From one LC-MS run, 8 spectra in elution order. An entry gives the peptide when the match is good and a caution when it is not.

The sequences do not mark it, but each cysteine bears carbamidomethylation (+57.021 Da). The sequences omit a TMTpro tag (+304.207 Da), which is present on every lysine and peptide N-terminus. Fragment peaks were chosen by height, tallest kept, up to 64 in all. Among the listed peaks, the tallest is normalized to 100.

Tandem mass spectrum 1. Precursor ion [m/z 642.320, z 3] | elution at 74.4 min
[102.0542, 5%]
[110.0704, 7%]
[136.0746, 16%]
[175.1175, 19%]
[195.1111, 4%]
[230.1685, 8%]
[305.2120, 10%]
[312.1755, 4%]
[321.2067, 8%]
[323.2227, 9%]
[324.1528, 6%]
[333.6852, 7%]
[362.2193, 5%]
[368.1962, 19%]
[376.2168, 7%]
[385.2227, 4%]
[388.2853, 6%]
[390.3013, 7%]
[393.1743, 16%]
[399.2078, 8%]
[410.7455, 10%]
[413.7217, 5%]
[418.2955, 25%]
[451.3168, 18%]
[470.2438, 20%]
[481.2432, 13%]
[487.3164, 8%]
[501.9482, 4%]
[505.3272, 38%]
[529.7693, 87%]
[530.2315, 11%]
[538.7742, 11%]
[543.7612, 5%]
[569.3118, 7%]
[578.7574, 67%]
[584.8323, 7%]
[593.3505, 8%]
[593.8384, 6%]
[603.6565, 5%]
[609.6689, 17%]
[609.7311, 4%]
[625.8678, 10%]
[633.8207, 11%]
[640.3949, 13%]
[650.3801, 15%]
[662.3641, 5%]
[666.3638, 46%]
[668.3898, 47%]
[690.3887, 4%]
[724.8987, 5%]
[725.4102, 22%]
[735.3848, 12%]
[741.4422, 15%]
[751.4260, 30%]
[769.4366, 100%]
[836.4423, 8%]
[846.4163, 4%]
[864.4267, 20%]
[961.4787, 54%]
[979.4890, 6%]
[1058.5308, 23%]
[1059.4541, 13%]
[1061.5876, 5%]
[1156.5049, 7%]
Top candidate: ISYTPPES[Phospho]PVASHR (prob. 99%)
Modified residues: phosphorylation on S8
Monoisotopic mass: 1923.9416 Da
Order taken from the database: P6-S8
Annotation:
102.0542 immonium E
110.0704 immonium H
136.0746 immonium Y
175.1175 y1
195.1111 PP internal
305.2120 tag ion
312.1755 y2
324.1528 PPE internal
333.6852 y6^2+
368.1962 y7-H3PO4^2+
390.3013 a1
399.2078 y3
418.2955 b1
470.2438 y4
481.2432 y9-H3PO4^2+
487.3164 b2-H2O
505.3272 b2
529.7693 y10-H3PO4^2+
530.2315 y9^2+
569.3118 y5
578.7574 y10^2+
640.3949 a3
650.3801 b3-H2O
666.3638 y6
668.3898 b3
735.3848 y7-H3PO4
741.4422 a4
751.4260 b4-H2O
769.4366 b4
864.4267 y8-H3PO4
961.4787 y9-H3PO4
1058.5308 y10-H3PO4
1059.4541 y9
1156.5049 y10

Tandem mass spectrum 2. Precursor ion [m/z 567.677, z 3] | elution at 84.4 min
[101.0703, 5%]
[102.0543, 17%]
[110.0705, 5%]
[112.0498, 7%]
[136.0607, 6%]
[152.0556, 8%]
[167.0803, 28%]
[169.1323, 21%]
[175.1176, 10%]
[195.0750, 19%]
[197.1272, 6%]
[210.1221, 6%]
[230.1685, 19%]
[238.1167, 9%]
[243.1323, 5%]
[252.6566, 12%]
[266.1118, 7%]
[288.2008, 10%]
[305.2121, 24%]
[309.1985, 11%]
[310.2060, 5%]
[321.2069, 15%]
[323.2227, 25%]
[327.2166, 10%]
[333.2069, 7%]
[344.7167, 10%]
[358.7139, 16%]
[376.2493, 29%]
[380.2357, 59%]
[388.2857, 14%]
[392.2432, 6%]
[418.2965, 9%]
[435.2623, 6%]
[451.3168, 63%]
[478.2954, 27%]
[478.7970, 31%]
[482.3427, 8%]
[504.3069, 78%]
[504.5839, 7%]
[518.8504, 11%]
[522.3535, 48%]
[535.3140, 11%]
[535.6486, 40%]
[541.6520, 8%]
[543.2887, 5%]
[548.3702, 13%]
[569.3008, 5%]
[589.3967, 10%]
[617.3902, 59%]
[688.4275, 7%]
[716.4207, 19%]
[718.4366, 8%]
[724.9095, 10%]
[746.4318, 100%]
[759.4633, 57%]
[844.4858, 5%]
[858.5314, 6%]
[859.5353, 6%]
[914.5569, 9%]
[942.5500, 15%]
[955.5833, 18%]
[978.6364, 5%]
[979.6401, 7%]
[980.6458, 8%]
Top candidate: AQLEPVAS[Dehydrated]PAK (prob. 90%)
Modified residues: dehydration on S8
Monoisotopic mass: 1700.0118 Da
Order taken from the database: none
Annotation:
101.0703 immonium Q
102.0543 immonium E
167.0803 S[Dehydrated]P internal
169.1323 PV-CO internal
197.1272 PV internal
238.1167 AS[Dehydrated]P internal
243.1323 LE internal
305.2121 tag ion
310.2060 y3^2+
344.7167 y4^2+
376.2493 b1
380.2357 y5^2+
451.3168 y1
478.2954 y7^2+
478.7970 y7^2+ isotope
504.3069 b2
522.3535 y2
589.3967 a3
617.3902 b3
688.4275 y4
718.4366 a4
746.4318 b4
759.4633 y5
858.5314 y6
859.5353 y6 isotope
914.5569 a6
942.5500 b6
955.5833 y7

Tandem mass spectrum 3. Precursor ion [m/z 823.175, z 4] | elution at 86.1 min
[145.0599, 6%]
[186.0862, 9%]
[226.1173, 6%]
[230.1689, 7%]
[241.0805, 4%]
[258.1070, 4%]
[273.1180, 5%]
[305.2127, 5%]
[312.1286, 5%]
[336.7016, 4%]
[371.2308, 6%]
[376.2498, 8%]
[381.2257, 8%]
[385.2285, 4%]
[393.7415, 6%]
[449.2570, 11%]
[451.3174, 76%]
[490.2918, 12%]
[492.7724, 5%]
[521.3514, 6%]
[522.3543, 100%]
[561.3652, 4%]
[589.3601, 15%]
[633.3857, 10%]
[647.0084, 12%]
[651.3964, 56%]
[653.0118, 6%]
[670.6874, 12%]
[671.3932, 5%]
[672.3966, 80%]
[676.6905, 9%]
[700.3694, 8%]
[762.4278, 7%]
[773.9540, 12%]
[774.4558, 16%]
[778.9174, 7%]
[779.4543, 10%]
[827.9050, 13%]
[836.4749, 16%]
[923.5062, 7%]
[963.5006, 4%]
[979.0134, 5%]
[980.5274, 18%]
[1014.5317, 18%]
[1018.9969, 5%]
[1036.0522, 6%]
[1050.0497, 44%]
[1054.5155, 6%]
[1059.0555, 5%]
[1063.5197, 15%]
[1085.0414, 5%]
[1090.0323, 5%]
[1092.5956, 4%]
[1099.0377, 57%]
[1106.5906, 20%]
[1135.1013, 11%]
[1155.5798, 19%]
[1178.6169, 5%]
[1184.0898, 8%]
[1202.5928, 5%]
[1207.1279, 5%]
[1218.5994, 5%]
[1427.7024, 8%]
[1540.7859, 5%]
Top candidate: ANVT[Phospho]PQSSSELRPTTTAALGSGQEAK (prob. 99%)
Modified residues: phosphorylation on T4
Monoisotopic mass: 3288.6848 Da
Order taken from the database: T4-R12, P13-A17
Annotation:
145.0599 GS internal
186.0862 GQ internal
226.1173 PQ internal
258.1070 QE internal
273.1180 SGQ internal
305.2127 tag ion
376.2498 b1
381.2257 y4-H2O^2+
451.3174 y1
490.2918 b2
522.3543 y2
561.3652 a3
589.3601 b3
633.3857 y3-H2O
651.3964 y3
672.3966 b4-H3PO4
762.4278 y4-NH3
778.9174 b12-H3PO4^2+
779.4543 y4
827.9050 b12^2+
836.4749 y5
923.5062 y6
963.5006 y7-NH3
979.0134 b16-H3PO4^2+
980.5274 y7
1014.5317 b17-H3PO4^2+
1018.9969 b16-H2O^2+
1050.0497 b18-H3PO4^2+
1054.5155 b17-H2O^2+
1063.5197 b17^2+
1090.0323 b18-H2O^2+
1099.0377 b18^2+
1106.5906 b19-H3PO4^2+
1135.1013 b20-H3PO4^2+
1155.5798 b19^2+
1178.6169 b21-H3PO4^2+
1184.0898 b20^2+
1207.1279 b22-H3PO4^2+
1218.5994 b21-H2O^2+

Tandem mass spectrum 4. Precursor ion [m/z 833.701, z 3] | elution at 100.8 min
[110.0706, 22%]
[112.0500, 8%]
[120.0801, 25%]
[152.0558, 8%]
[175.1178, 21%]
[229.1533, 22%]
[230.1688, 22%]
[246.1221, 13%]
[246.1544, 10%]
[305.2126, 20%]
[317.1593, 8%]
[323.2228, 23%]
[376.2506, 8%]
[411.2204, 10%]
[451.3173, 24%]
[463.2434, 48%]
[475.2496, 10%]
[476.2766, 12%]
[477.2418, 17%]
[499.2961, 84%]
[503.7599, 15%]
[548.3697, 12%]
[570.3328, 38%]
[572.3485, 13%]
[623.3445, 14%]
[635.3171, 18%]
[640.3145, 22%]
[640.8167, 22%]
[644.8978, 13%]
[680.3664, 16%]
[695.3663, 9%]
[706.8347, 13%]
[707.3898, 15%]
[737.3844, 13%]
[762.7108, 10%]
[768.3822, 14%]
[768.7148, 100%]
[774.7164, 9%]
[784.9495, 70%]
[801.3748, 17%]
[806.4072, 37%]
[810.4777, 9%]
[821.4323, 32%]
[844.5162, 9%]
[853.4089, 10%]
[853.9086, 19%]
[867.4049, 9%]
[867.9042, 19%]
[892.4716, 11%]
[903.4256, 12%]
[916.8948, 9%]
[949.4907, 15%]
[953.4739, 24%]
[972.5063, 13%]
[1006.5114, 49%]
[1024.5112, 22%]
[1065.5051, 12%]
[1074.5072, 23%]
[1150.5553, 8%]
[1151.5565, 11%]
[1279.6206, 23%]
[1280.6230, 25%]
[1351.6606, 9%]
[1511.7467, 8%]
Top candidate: GNFGGS[Phospho]FAGS[Phospho]FGGAGGHAPGVAR (prob. 99%)
Modified residues: phosphorylation on S6 and phosphorylation on S10
Monoisotopic mass: 2498.0854 Da
Order taken from the database: G1-N2, S6-F11, P19-V21
Annotation:
110.0706 immonium H
120.0801 immonium F
175.1178 y1
246.1544 y2
305.2126 tag ion
411.2204 y9^2+
475.2496 y11^2+
476.2766 b2
499.2961 y5
503.7599 y12^2+
570.3328 y6
623.3445 b3
640.3145 y15-H3PO4^2+
640.8167 y15-H3PO4^2+ isotope
680.3664 b4
707.3898 y7
737.3844 b5
806.4072 b6-H3PO4
821.4323 y9
892.4716 y10
949.4907 y11
953.4739 b7-H3PO4
1006.5114 y12
1024.5112 b8-H3PO4
1279.6206 y15-H3PO4
1280.6230 y15-H3PO4 isotope

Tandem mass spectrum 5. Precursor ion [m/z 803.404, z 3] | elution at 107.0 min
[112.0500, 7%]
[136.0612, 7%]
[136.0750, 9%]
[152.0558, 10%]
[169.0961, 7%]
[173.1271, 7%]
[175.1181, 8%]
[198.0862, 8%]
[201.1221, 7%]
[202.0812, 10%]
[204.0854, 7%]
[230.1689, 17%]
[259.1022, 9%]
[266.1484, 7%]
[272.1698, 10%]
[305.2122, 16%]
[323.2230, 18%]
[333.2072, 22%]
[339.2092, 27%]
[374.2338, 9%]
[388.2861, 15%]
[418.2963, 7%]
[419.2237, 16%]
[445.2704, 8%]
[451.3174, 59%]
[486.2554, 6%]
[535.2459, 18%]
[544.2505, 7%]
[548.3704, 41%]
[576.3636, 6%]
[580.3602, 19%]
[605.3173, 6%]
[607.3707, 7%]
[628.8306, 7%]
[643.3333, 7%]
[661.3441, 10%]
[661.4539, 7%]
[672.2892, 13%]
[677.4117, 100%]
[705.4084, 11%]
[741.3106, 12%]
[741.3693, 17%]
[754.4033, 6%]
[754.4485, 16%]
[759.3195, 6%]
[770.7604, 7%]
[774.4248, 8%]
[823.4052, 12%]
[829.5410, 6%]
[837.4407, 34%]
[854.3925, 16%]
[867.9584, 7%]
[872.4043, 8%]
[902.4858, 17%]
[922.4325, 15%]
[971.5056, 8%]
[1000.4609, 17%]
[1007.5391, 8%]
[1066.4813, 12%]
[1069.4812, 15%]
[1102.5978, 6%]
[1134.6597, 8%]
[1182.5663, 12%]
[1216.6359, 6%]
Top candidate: S[Phospho]AESLQSLNSGLCPEK (prob. 98%)
Modified residues: phosphorylation on S1
Monoisotopic mass: 2407.1951 Da
Order taken from the database: S1-E3, S7-S10, G11-L12
Annotation:
173.1271 SL-CO internal
201.1221 SL internal
202.0812 NS internal
259.1022 NSG internal
305.2122 tag ion
339.2092 y3^2+
419.2237 y4^2+
445.2704 b2-H3PO4
451.3174 y1
580.3602 y2
661.3441 b4-H3PO4
672.2892 b3
677.4117 y3
741.3106 b4-H2O
759.3195 b4
774.4248 b5-H3PO4
837.4407 y4
854.3925 b5-H2O
872.4043 b5
902.4858 b6-H3PO4
1000.4609 b6
1007.5391 y6
1069.4812 b7-H2O
1102.5978 b8-H3PO4
1182.5663 b8-H2O
1216.6359 b9-H3PO4

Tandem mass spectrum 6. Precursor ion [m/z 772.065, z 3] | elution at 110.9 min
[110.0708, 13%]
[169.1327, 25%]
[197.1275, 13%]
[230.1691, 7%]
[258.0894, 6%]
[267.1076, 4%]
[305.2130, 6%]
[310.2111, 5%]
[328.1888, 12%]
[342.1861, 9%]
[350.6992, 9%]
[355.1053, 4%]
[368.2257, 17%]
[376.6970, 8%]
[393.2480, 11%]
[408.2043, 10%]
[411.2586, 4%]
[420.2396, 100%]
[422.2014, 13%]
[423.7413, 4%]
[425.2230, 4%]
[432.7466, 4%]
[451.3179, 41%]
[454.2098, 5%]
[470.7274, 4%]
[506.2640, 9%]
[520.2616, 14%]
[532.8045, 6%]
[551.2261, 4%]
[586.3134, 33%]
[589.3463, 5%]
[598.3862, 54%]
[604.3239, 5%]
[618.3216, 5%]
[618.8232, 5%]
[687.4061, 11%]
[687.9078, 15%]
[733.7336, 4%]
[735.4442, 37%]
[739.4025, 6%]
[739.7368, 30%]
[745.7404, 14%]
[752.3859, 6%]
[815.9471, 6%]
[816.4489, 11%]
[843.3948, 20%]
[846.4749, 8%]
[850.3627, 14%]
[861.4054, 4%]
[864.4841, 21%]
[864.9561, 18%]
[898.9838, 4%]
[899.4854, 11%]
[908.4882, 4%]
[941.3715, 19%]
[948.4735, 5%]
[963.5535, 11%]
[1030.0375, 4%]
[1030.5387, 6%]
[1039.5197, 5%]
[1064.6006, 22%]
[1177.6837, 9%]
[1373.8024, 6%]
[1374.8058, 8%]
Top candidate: DPS[Phospho]PCPVITVEHFK (prob. 98%)
Modified residues: phosphorylation on S3
Monoisotopic mass: 2313.1726 Da
Order taken from the database: P2-S3, P4-C5, P6-V7
Annotation:
110.0708 immonium H
169.1327 PV-CO internal
197.1275 PV internal
258.0894 PC internal
267.1076 EH internal
305.2130 tag ion
310.2111 PVI internal
368.2257 y3^2+
411.2586 PVIT internal
420.2396 b1
423.7413 y4-H2O^2+
432.7466 y4^2+
451.3179 y1
454.2098 PCPV internal
532.8045 y6^2+
586.3134 b3-H3PO4
589.3463 y7^2+
598.3862 y2
687.4061 y9^2+
687.9078 y9^2+ isotope
735.4442 y3
739.4025 precursor-H3PO4^3+
815.9471 y11^2+
843.3948 b5-H3PO4
846.4749 y4-H2O
864.4841 y4
898.9838 y13-H3PO4^2+
941.3715 b5
963.5535 y5
1039.5197 b7-H3PO4
1064.6006 y6
1177.6837 y7
1373.8024 y9
1374.8058 y9 isotope

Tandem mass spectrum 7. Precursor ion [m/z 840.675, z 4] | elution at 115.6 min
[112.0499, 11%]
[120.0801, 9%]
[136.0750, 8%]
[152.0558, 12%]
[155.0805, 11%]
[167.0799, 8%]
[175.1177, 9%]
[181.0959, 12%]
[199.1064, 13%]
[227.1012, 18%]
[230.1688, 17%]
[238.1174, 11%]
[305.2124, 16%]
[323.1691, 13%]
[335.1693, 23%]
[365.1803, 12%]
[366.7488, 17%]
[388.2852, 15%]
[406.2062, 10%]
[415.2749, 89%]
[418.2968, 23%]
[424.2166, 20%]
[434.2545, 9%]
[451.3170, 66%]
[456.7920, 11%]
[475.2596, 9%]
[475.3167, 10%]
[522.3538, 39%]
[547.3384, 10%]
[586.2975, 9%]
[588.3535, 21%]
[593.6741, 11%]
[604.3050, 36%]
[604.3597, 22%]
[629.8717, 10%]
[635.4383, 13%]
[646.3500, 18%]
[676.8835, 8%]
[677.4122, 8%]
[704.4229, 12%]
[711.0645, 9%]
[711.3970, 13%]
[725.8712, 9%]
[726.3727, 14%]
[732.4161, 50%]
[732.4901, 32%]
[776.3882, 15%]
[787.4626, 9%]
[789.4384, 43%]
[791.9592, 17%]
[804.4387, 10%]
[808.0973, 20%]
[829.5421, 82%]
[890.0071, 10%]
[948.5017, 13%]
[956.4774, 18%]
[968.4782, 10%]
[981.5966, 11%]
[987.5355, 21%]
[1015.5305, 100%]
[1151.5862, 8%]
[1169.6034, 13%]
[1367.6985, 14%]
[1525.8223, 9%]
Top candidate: LGEQGPEPGPTPPQTPT[Phospho]PPST[Phospho]PPLAK (prob. 45%); else LGEQGPEPGPTPPQT[Phospho]PTPPST[Phospho]PPLAK (prob. 35%); else LGEQGPEPGPTPPQTPT[Phospho]PPS[Phospho]TPPLAK (prob. 5%); else other (prob. 15%)
Positional isomers that this scan does not fully resolve.
Annotation for the first candidate:
155.0805 GP internal
181.0959 PT-H2O internal
199.1064 PT internal
227.1012 PE internal
305.2124 tag ion
323.1691 PPQ internal
366.7488 y4^2+
415.2749 y5^2+
418.2968 b1
424.2166 TPPQ internal
451.3170 y1
456.7920 y6-H3PO4^2+
475.3167 b2
522.3538 y2
604.3597 b3
635.4383 y3
646.3500 y9^2+
704.4229 a4
732.4161 b4
732.4901 y4
789.4384 b5
829.5421 y5
987.5355 a7
1015.5305 b7
1151.5862 b9-H2O
1169.6034 b9
1367.6985 b11

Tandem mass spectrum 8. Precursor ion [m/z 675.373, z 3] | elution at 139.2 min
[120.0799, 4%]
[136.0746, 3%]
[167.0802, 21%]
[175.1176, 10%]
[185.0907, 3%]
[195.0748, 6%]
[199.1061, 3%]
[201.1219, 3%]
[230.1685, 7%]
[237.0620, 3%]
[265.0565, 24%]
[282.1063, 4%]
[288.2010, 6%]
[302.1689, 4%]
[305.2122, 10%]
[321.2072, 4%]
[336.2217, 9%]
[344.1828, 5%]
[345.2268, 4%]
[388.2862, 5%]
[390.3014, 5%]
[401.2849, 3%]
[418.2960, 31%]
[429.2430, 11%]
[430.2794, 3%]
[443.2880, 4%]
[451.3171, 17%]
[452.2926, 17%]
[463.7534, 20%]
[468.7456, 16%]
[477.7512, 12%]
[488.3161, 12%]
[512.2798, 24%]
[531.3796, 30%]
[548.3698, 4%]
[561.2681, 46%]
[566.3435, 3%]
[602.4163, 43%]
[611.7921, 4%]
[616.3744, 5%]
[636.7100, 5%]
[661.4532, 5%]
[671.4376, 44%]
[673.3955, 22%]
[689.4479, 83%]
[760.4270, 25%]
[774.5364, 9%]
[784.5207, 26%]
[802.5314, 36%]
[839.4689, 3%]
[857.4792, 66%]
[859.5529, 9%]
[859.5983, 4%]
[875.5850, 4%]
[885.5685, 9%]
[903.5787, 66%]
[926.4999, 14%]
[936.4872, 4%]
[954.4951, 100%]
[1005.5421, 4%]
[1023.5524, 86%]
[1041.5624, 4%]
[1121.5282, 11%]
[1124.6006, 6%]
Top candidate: LLASITPS[Phospho]PSGQSIIR (prob. 99%)
Modified residues: phosphorylation on S8
Monoisotopic mass: 2023.1039 Da
Order taken from the database: P7-S8
Annotation:
167.0802 PS-H2O internal
175.1176 y1
185.0907 PS internal
199.1061 TP internal
201.1219 SI internal
237.0620 PS[Phospho]-CO internal
265.0565 PS[Phospho] internal
288.2010 y2
302.1689 SIT internal
305.2122 tag ion
390.3014 a1
401.2849 y3
418.2960 b1
429.2430 y8^2+
463.7534 y9-H3PO4^2+
488.3161 y4
512.2798 y10-H3PO4^2+
531.3796 b2
561.2681 y10^2+
602.4163 b3
611.7921 y11^2+
616.3744 y5
661.4532 a4
671.4376 b4-H2O
673.3955 y6
689.4479 b4
760.4270 y7
774.5364 a5
784.5207 b5-H2O
802.5314 b5
839.4689 y8-H2O
857.4792 y8
875.5850 a6
885.5685 b6-H2O
903.5787 b6
926.4999 y9-H3PO4
1023.5524 y10-H3PO4
1121.5282 y10
1124.6006 y11-H3PO4

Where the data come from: Phosphoproteomics runs (pSer/pThr/pTyr) of TMT-labelled multiplexed samples, acquired in several TMT batches, each fractionated before LC-MS. TMT-labelled peptides enriched for phosphopeptides (pS/pT/pY), fractionated, analysed by LC-MS with a 180 min gradient. Sample conditions: fraction: 1. Digestion protease: trypsin. The data were collected using HCD fragmentation.